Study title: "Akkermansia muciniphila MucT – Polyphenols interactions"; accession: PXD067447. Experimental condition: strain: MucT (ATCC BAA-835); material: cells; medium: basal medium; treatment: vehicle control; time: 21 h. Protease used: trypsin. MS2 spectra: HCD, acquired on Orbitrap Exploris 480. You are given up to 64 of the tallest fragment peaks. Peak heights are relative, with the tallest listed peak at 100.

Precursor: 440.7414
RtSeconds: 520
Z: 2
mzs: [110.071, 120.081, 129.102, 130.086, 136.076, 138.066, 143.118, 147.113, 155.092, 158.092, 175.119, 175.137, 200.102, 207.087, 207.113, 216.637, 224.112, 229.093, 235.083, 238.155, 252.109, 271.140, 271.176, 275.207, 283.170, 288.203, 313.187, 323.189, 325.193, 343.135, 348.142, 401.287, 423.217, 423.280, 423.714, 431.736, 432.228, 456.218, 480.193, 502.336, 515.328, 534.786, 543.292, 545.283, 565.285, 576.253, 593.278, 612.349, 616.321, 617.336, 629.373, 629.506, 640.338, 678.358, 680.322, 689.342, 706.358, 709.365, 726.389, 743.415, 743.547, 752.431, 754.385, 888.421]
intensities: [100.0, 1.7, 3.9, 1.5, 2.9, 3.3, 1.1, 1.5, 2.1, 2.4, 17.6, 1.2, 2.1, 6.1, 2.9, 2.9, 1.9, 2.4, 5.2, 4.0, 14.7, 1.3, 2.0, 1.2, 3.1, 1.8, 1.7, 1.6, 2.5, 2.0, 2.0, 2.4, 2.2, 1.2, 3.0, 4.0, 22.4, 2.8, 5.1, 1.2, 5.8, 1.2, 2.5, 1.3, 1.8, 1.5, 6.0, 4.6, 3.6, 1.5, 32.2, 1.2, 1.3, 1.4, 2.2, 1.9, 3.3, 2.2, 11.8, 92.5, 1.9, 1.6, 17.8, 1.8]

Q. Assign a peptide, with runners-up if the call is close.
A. HNNNLIR
Confidence: confident, 99%

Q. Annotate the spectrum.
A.
y1: 175.12
y2: 288.20
y3: 401.29
y4: 515.33
y5: 629.37
y6: 743.42
b2: 252.11
b4: 480.19
b5: 593.28
b6: 706.36
y1-NH3: 158.09
y2-NH3: 271.18
y5-NH3: 612.35
y6-NH3: 726.39
b2-NH3: 235.08
b3-H2O: 348.14
b5-NH3: 576.25
b6-NH3: 689.34
a2: 224.11
a5: 565.29
precursor-H2O++: 431.74
precursor-NH3++: 432.23
int NN: 229.09
int NNN: 343.14
int NNNL: 456.22
H immonium: 110.07